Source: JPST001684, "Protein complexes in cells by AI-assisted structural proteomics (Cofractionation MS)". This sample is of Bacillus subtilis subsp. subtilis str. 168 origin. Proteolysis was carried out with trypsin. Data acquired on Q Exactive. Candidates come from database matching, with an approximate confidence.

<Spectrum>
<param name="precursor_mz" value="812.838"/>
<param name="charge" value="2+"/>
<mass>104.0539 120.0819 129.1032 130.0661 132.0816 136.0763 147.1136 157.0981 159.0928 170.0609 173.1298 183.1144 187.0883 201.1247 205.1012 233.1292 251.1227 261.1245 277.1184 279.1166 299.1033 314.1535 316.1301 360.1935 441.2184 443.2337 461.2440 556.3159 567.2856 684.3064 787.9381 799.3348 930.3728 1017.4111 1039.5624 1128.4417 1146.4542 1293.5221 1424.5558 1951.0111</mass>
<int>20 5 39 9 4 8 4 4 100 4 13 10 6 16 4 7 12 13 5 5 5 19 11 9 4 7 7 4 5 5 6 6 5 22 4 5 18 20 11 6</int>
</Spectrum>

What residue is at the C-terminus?
That is lysine (K).

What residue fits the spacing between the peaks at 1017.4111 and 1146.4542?
Measured gap 129.0431 versus residue mass 129.0426: a match to glutamate (E).

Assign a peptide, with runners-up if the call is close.
VTMFESMDNEYMK
Probability: 99%
Could also be: n/a

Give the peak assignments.
147.11 y1
441.22 y3
684.31 y5
799.33 y6
930.37 y7
1017.41 y8
1146.45 y9
1293.52 y10
1424.56 y11
201.12 b2
129.10 y1-H2O
261.12 y2-NH3
1128.44 y9-H2O
183.11 b2-H2O
314.15 b3-H2O
173.13 a2
251.12 int(MF-CO)
277.12 int(FE)
279.12 int(MF)
104.05 Imm-M
120.08 Imm-F
136.08 Imm-Y

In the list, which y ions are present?
y1, y3, y5, y6, y7, y8, y9, y10 and y11.

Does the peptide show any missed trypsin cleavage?
No.